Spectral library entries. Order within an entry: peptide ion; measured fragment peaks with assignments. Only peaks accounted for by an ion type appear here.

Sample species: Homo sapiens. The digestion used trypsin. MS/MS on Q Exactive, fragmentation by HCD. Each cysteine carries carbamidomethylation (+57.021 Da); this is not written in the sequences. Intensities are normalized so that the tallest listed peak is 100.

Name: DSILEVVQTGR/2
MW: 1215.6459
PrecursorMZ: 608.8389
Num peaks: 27
84.045 9 imm(E-H2O)
86.097 100 imm(L/I)
101.073 6 imm(Q)
102.056 4 imm(E)
175.121 12 y1
183.115 4 internal SI-H2O
199.181 6 internal IL-CO
201.126 18 internal SI
203.068 8 b2
215.143 5 internal LE-CO
227.179 4 internal IL
228.137 4 internal VQ
229.119 6 internal EV
243.139 8 internal LE
288.156 3 a3
298.143 28 b3-H2O
316.153 27 b3
333.194 6 y3
429.240 5 b4
444.228 4 y4-NH3
461.253 12 y4
558.284 4 b5
560.324 21 y5
659.389 29 y6
770.414 4 y7-H2O
788.436 43 y7
901.520 33 y8
Estimated confidence: firm, 99%

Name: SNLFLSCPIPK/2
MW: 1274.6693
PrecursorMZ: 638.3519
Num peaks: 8
120.082 100 imm(F)
129.103 54 y1-H2O
130.088 37 y1-NH3
147.114 72 y1
202.085 73 b2
315.170 34 b3
814.460 29 y7
961.535 22 y8
Estimated confidence: firm, 99%

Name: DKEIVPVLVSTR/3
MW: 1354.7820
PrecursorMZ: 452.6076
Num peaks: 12
102.056 22 imm(E)
175.122 28 y1
363.201 46 y3
373.174 13 b3
462.272 64 y4
486.258 19 b4
557.343 12 y5-H2O
575.357 100 y5
585.331 59 b5
674.414 18 y6
771.474 20 y7
781.445 22 b7
Estimated confidence: firm, 99%

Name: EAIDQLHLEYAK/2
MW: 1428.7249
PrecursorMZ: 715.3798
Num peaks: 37
101.072 49 imm(Q)
110.073 35 imm(H)
129.104 85 y1-H2O
130.088 54 y1-NH3
136.077 63 imm(Y)
147.115 100 y1
173.094 51 a2
183.078 26 b2-H2O
201.089 99 b2
218.152 46 y2
244.094 40 internal DQ
296.167 16 b3-H2O
357.181 25 internal IDQ
381.219 39 y3
411.194 28 b4-H2O
428.217 20 internal AIDQ
492.765 30 y8-NH3++
510.263 38 y4
539.259 18 b5-H2O
558.790 37 y9++
615.341 39 y10++
623.342 40 y5
706.374 61 parent-H2O++
760.409 92 y6
789.410 17 b7-H2O
807.423 21 b7
873.482 54 y7
902.481 28 b8-H2O
920.501 16 b8
984.518 22 y8-NH3
1001.534 28 y8
1031.528 26 b9-H2O
1049.524 21 b9
1116.586 77 y9
1229.664 16 y10
1230.667 25 y10 M+1
1283.679 23 y11-NH3
Estimated confidence: firm, 99%

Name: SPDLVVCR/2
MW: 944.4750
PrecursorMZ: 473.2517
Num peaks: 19
70.066 83 imm(P)
72.082 20 imm(V)
86.097 100 imm(L/I)
88.040 5 imm(D)
133.044 4 imm(C(cam))
157.099 20 a2
175.121 19 y1
185.094 15 b2
213.088 16 internal PD
300.122 17 b3
326.174 5 internal PDL
335.154 5 y2
385.212 5 a4
413.206 6 b4
429.733 10 y7++
434.223 18 y3
533.292 22 y4
646.378 16 y5
761.406 20 y6
Estimated confidence: firm, 99%